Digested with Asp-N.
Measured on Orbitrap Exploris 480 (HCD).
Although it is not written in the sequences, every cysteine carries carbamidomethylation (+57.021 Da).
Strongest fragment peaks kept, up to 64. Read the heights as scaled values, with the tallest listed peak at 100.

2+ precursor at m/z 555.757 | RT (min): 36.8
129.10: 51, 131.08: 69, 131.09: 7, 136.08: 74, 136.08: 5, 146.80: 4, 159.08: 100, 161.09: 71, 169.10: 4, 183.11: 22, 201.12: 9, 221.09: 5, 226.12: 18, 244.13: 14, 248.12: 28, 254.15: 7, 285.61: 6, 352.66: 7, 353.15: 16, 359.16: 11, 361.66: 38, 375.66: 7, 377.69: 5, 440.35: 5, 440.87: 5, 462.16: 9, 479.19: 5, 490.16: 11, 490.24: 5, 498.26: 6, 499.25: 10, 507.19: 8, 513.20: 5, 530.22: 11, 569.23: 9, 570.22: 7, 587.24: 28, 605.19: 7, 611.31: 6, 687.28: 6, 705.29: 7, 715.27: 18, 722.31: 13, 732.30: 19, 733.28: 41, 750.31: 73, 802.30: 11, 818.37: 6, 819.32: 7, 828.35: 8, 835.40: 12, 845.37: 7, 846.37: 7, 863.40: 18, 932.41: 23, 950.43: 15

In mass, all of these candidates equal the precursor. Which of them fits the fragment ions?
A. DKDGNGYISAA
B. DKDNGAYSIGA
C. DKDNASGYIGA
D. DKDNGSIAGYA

A
Series b and y, matched ions: 10 for A, 3 for B, 2 for C and 3 for D.

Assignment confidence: very strong, 99%
Interpreted peaks: int(SA-CO) (131.08) | Imm-Y (136.08) | int(SA) (159.08) | y2 (161.09) | int(IS-H2O) (183.11) | int(IS) (201.12) | int(GY) (221.09) | b2-H2O (226.12) | b2 (244.13) | y3 (248.12) | b6-NH3++ (285.61) | b3 (359.16) | b7++ (375.66) | b5-NH3 (513.20) | b5 (530.22) | b6-H2O (569.23) | b6-NH3 (570.22) | b6 (587.24) | a7 (722.31) | b7-H2O (732.30) | b7-NH3 (733.28) | b7 (750.31) | a8 (835.40) | b8-NH3 (846.37) | b8 (863.40) | b9-H2O (932.41) | b9 (950.43)